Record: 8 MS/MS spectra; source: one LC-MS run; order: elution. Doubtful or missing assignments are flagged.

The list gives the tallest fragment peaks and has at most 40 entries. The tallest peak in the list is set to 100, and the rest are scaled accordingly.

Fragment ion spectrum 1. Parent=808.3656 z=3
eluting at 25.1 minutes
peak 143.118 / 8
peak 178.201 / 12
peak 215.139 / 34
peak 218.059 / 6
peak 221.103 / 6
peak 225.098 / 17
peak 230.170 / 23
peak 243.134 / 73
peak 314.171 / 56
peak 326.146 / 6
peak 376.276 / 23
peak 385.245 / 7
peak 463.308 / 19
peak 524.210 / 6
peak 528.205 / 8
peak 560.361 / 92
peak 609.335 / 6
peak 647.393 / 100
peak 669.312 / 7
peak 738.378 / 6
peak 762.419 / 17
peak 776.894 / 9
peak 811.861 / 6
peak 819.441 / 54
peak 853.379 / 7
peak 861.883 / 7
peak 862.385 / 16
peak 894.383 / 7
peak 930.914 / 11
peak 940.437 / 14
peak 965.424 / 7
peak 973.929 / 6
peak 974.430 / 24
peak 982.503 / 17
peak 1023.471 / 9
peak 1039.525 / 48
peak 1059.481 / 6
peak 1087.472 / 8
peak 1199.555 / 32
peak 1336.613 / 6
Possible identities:
#1 LEAVSHTSDM(+15.99)HC(+57.02)GYGDSPSK(+229.16) - 0.99
Modifications: oxidation on M10, carbamidomethylation on C12 and a TMT 6/10/11-plex tag on K20; Backbone bonds with an ion: 14 of 19; Observed mass: 2422.075 Da
Annotated peaks: 215.139 a2, 218.059 internal-C(+57.02)G, 225.098 internal-SH, 230.170 whole tag, 243.134 b2, 314.171 b3, 326.146 internal-SHT, 376.276 y1, 463.308 y2, 560.361 y3, 647.393 y4, 738.378 b7, 762.419 y5, 819.441 y6, 940.437 b9, 982.503 y7, 1023.471 b10-CH4SO, 1039.525 y8, 1059.481 a10, 1087.472 b10, 1199.555 y9, 1336.613 y10

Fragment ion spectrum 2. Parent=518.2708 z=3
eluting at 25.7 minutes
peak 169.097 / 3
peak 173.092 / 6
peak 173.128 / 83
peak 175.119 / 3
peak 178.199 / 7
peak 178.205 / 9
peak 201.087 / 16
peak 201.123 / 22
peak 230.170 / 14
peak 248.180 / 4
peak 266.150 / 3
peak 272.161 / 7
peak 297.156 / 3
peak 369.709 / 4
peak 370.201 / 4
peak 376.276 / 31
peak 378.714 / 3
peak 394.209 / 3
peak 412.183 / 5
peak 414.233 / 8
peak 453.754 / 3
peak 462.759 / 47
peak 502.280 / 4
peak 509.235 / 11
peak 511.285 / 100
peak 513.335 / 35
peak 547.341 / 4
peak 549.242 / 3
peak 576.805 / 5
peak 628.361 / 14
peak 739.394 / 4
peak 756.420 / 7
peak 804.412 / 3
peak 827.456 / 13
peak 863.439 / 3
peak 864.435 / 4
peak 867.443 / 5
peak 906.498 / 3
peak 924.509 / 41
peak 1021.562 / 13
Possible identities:
#1 TVAEMPPAQDHK(+229.16) - 0.99
Modifications: a TMT 6/10/11-plex tag on K12; Backbone bonds with an ion: 10 of 11; Observed mass: 1551.791 Da
Annotated peaks: 169.097 internal-PA, 173.092 internal-AE-CO, 173.128 a2, 201.087 internal-AE, 201.123 b2, 230.170 whole tag, 266.150 internal-PPA, 272.161 b3, 297.156 internal-PAQ, 369.709 y4-H2O²⁺, 370.201 y4-NH3²⁺, 376.276 y1, 378.714 y4²⁺, 394.209 internal-PPAQ, 412.183 internal-PAQD, 414.233 y5²⁺, 453.754 y6-H2O²⁺, 462.759 y6²⁺, 502.280 y7-H2O²⁺, 509.235 internal-PPAQD, 511.285 y7²⁺, 513.335 y2, 549.242 internal-PAQDH, 576.805 y8²⁺, 628.361 y3, 739.394 y4-NH3, 756.420 y4, 827.456 y5, 906.498 y6-H2O, 924.509 y6, 1021.562 y7

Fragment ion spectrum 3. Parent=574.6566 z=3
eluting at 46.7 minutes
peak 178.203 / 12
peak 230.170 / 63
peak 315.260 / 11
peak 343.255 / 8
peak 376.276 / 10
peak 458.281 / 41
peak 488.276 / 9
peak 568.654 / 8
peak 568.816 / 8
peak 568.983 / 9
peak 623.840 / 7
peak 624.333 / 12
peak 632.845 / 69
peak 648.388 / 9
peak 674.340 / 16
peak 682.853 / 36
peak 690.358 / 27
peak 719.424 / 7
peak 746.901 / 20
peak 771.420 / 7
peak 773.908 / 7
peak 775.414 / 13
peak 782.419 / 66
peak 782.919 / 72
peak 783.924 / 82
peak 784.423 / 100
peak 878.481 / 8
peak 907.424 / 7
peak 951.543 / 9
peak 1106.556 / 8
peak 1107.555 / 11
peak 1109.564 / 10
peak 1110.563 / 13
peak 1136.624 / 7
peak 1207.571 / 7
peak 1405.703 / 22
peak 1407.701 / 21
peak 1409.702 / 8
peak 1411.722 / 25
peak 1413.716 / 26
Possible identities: none found
Observed mass: 1720.948 Da

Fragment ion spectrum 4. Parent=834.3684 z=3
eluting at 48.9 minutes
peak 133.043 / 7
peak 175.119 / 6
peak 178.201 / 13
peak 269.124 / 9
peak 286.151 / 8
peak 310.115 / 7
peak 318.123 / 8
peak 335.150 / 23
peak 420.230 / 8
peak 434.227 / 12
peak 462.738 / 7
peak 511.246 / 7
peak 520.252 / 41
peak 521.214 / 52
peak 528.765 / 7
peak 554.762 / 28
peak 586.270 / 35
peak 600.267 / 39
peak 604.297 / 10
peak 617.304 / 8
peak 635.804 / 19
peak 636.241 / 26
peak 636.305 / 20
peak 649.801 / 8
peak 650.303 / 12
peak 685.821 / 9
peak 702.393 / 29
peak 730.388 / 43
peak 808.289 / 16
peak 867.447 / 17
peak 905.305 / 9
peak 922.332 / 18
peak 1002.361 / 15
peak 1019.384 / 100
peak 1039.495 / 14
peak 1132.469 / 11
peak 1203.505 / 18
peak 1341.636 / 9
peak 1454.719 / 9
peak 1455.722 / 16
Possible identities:
#1 ERFPSLHGDC(+57.02)VALPNGDDGEC(+57.02)R - 0.99
Modifications: carbamidomethylation on C10 and carbamidomethylation on C21; Backbone bonds with an ion: 16 of 21; Observed mass: 2500.083 Da
Annotated peaks: 133.043 immonium C(cam), 175.119 y1, 269.124 b2-NH3, 286.151 b2, 310.115 y5-NH3²⁺, 318.123 y2-NH3, 335.150 y2, 434.227 b7²⁺, 462.738 b8²⁺, 511.246 b9-H2O²⁺, 520.252 b9²⁺, 521.214 y4, 600.267 b10²⁺, 617.304 b5, 636.241 y5, 649.801 b11²⁺, 650.303 b11²⁺ iso1, 702.393 a6, 730.388 b6, 808.289 y7, 867.447 b7, 905.305 y8-NH3, 922.332 y8, 1002.361 y9-NH3, 1019.384 y9, 1039.495 b9, 1132.469 y10, 1203.505 y11

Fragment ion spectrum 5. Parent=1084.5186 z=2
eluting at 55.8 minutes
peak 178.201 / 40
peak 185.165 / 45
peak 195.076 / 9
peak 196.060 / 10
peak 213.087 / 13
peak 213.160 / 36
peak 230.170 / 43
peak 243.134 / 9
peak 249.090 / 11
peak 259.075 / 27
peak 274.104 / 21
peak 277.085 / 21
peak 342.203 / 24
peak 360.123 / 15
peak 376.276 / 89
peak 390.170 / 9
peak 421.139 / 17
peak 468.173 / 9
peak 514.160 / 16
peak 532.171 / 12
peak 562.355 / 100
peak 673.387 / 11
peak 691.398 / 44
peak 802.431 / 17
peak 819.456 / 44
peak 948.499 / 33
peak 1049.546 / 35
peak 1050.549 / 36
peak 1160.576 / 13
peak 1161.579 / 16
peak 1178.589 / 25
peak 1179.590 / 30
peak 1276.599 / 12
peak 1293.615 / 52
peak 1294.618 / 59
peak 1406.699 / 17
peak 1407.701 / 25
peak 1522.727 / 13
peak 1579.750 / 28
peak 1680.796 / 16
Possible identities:
#1 VLEM(+15.99)TGDIDETEQEWK(+229.16) - 0.99
Modifications: oxidation on M4 and a TMT 6/10/11-plex tag on K16; Backbone bonds with an ion: 11 of 15; Observed mass: 2167.023 Da
Annotated peaks: 185.165 a2, 213.160 b2, 230.170 whole tag, 243.134 internal-LE, 249.090 internal-M(+15.99)T, 259.075 internal-EM(+15.99)-H2O, 274.104 internal-TGD, 277.085 internal-EM(+15.99), 342.203 b3, 376.276 y1, 390.170 internal-LEM(+15.99), 421.139 internal-M(+15.99)TGD, 562.355 y2, 673.387 y3-H2O, 691.398 y3, 802.431 y4-NH3, 819.456 y4, 948.499 y5, 1049.546 y6, 1050.549 y6 iso1, 1160.576 y7-H2O, 1161.579 y7-H2O iso1, 1178.589 y7, 1179.590 y7 iso1, 1276.599 y8-NH3, 1293.615 y8, 1294.618 y8 iso1, 1406.699 y9, 1407.701 y9 iso1

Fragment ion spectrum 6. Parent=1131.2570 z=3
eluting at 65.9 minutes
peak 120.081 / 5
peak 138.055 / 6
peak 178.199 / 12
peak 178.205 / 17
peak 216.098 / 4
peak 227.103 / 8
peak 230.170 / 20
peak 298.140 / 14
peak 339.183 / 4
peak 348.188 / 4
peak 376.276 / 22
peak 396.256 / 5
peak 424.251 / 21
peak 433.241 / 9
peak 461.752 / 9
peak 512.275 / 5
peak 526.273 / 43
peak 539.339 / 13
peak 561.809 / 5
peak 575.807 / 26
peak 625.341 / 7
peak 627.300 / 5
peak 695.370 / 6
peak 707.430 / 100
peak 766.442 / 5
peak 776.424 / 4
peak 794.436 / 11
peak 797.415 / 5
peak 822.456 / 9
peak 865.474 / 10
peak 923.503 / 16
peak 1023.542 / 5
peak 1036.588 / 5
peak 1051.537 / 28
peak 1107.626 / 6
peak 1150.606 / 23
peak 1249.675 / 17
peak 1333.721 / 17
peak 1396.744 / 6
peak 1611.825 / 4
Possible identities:
#1 (+229.16)-GHPSSVAGEVVFNTGLGGYPEALTDPAYK(+229.16) - 0.99
Modifications: a TMT 6/10/11-plex tag on the N-terminus and a TMT 6/10/11-plex tag on K29; Backbone bonds with an ion: 18 of 28; Observed mass: 3390.749 Da
Annotated peaks: 120.081 immonium F, 216.098 internal-NT, 227.103 internal-PE, 230.170 whole tag, 298.140 internal-PEA, 339.183 b5-H2O²⁺, 348.188 b5²⁺, 376.276 y1, 396.256 a2, 424.251 b2, 433.241 b7²⁺, 461.752 b8²⁺, 512.275 internal-PEALT, 526.273 b9²⁺, 539.339 y2, 575.807 b10²⁺, 625.341 b11²⁺, 627.300 internal-PEALTD, 695.370 b5, 707.430 y4, 766.442 a6, 776.424 b6-H2O, 794.436 b6, 797.415 b14-H2O²⁺, 822.456 y5, 865.474 b7, 923.503 y6, 1023.542 a9, 1036.588 y7, 1051.537 b9, 1107.626 y8, 1150.606 b10, 1249.675 b11, 1333.721 y10, 1396.744 b12, 1611.825 b14

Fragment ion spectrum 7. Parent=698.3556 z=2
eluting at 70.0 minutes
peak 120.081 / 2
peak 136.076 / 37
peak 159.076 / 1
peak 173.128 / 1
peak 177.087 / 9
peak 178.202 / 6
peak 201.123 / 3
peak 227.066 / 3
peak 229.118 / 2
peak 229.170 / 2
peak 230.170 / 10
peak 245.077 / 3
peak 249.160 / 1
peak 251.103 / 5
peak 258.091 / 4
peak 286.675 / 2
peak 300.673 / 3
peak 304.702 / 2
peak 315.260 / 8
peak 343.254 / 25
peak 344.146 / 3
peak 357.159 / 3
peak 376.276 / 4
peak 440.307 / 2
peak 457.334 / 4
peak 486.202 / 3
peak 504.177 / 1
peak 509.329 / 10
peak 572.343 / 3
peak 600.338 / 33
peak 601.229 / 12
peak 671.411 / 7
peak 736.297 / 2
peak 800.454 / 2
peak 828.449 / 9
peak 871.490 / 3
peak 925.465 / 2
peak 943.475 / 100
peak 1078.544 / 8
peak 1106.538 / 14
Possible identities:
#1 (+229.16)-LPC(+57.02)VEDYLSA - 0.99
Modifications: a TMT 6/10/11-plex tag on the N-terminus and carbamidomethylation on C3; Backbone bonds with an ion: 7 of 9; Observed mass: 1394.697 Da
Annotated peaks: 136.076 immonium Y, 159.076 y2-H2O, 173.128 internal-LS-CO, 177.087 y2, 201.123 internal-LS, 227.066 internal-ED-H2O, 229.118 internal-VE, 230.170 whole tag, 245.077 internal-ED, 258.091 internal-PC(+57.02), 315.260 a1, 343.254 b1, 344.146 internal-VED, 357.159 internal-PC(+57.02)V, 440.307 b2, 486.202 internal-PC(+57.02)VE, 504.177 internal-C(+57.02)VED, 572.343 a3, 600.338 b3, 601.229 internal-PC(+57.02)VED, 800.454 a5, 828.449 b5, 925.465 b6-H2O, 943.475 b6, 1078.544 a7, 1106.538 b7

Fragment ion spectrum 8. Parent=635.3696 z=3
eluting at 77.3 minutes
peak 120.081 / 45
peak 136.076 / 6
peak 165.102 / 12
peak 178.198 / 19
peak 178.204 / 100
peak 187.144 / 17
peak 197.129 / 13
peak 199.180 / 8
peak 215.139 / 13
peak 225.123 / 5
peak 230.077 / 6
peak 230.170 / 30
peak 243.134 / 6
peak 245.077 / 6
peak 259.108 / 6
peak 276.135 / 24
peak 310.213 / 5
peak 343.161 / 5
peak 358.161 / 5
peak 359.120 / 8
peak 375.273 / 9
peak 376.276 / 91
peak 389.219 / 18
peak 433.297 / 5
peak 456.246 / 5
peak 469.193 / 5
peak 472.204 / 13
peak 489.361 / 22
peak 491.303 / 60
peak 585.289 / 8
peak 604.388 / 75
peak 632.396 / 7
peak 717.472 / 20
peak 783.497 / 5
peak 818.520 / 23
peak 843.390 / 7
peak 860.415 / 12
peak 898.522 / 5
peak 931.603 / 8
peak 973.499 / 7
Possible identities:
#1 FQILNDEIITILDK(+229.16) - 0.99
Modifications: a TMT 6/10/11-plex tag on K14; Backbone bonds with an ion: 9 of 13; Observed mass: 1903.087 Da
Annotated peaks: 120.081 immonium F, 187.144 internal-IT-CO, 197.129 internal-IT-H2O, 215.139 internal-IT, 225.123 internal-EI-H2O, 230.077 internal-ND, 230.170 whole tag, 243.134 internal-EI, 245.077 internal-DE, 259.108 b2-NH3, 276.135 b2, 343.161 internal-LND, 358.161 internal-DEI, 359.120 internal-NDE, 376.276 y1, 389.219 b3, 456.246 internal-ILND, 472.204 internal-LNDE, 491.303 y2, 604.388 y3, 717.472 y4, 818.520 y5, 843.390 b7-NH3, 860.415 b7, 931.603 y6, 973.499 b8

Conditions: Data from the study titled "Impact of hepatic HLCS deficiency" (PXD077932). The sample under study is from Mus musculus. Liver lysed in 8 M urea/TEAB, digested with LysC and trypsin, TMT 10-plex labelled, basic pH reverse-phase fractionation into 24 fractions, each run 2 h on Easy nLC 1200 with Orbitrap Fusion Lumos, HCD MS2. Peptides were generated by digestion with trypsin. Tandem mass spectra were obtained on Orbitrap Fusion Lumos by means of HCD fragmentation.